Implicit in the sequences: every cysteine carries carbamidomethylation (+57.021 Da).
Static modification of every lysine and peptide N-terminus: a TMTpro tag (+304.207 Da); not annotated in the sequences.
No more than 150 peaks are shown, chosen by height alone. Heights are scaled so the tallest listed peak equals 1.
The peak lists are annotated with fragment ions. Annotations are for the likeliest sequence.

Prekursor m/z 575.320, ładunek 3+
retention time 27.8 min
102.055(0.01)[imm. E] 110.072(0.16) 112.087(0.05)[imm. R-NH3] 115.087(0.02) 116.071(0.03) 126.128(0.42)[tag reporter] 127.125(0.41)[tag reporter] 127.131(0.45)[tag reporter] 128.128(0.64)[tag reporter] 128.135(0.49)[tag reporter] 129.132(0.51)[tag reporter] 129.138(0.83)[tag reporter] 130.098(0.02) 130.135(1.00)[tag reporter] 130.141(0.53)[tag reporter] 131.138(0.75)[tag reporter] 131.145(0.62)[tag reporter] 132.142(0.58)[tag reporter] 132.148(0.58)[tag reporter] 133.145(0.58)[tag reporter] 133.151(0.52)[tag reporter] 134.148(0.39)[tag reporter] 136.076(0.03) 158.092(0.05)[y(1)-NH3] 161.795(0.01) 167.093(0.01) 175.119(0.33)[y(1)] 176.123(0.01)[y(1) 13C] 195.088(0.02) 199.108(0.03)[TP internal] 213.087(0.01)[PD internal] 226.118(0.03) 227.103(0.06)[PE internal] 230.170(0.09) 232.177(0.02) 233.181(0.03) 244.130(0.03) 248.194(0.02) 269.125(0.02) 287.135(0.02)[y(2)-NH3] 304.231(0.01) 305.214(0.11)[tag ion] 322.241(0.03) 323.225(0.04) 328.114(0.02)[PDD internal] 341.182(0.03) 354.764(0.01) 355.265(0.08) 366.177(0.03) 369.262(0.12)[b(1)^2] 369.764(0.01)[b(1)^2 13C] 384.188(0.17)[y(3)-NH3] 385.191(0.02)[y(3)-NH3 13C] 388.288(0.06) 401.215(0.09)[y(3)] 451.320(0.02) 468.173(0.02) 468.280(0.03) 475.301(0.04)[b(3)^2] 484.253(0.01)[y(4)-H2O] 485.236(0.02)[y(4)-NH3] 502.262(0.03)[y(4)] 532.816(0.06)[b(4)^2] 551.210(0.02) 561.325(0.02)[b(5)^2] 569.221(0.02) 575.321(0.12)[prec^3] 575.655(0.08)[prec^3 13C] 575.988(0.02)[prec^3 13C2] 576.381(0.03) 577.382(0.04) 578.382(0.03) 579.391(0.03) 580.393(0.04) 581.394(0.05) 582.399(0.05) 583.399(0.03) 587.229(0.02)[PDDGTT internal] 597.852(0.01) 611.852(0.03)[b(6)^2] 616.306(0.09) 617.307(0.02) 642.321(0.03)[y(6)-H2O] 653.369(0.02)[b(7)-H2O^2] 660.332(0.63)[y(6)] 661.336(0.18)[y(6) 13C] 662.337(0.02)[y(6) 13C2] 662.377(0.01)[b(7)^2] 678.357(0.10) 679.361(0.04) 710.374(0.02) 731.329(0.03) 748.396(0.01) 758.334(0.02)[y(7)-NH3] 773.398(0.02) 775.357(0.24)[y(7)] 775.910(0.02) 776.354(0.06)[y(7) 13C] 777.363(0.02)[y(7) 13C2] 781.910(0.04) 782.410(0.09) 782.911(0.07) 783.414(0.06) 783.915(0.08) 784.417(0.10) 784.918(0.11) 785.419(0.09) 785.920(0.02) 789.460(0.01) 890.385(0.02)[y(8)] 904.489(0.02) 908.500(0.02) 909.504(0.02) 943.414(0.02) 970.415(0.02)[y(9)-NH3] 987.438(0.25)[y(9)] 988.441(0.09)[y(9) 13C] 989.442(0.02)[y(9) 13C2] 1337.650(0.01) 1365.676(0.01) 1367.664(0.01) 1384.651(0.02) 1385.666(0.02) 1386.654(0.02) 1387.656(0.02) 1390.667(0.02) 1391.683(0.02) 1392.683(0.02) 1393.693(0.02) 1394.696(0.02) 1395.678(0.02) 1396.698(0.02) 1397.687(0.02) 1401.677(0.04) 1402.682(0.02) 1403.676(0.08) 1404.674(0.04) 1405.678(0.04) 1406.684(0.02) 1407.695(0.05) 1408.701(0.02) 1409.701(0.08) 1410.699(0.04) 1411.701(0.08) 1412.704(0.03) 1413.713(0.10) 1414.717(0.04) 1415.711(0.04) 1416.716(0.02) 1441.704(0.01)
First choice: KPDDGTTPER
Confidence: 99%
Modified residues: only the fixed ones
Formula: C61[13C]14H124N16[15N]4O25
Theoretical neutral mass: 1722.9398 Da
Matched intensity: 79%
Cleavages seen: 8 of 9
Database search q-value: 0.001
From protein: Far upstream element-binding protein 1 (FUBP1, Q96AE4)
Protein positions: 312-321
Order not fixed by the main ion series: P8-E9

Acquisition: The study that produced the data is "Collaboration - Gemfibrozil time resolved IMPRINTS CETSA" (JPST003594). This sample is of Homo sapiens origin. Sample conditions: strain: PC3; fraction: 8. Enzymatic digestion was performed using trypsin. Instrument: Q Exactive, HCD.